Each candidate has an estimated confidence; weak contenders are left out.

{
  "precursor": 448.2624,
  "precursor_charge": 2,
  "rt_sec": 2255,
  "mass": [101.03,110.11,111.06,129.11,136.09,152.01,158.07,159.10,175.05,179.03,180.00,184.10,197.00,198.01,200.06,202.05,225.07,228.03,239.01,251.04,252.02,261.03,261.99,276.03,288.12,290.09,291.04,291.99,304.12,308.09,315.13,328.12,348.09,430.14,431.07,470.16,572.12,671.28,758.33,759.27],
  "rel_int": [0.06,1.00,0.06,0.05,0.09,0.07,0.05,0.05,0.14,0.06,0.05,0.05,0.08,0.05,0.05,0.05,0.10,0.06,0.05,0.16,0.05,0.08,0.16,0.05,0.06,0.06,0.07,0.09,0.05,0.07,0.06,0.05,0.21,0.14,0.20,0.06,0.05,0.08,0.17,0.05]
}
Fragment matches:
  175.05 y1
  288.12 y2
  671.28 y6
  758.33 y7
  225.07 b2
  158.07 y1-17
  328.12 y3-17
  197.00 a2
  759.27 y7 M+1
Best candidate: HSVQVGIR (confidence 0.99)
Chemical formula: C38H66N14O11 | Intensity explained: 19% | Bond coverage: 4 of 7 | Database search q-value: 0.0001 | Observed mass: 894.510 Da | Residues whose order the peaks leave open: V3-G6

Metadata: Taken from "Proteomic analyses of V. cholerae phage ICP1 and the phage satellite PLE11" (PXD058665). Species in the dataset: Vibrio cholerae O1 biovar El Tor str. N16961 and Vibrio phage ICP1_2006_E. Experimental condition: strain: ICP1_2006_Dha_E deltaCRISPR deltacas2-3; material: purified ICP1 virions; genotype: PLE-negative host; treatment: infection with ICP1_2006_Dha_E deltaCRISPR deltacas2-3 at MOI 2.5. The digesting enzyme was trypsin. Mass spectrometer Orbitrap Fusion Lumos, fragmentation HCD. Fragment masses are of low resolution, good to about 0.5 m/z.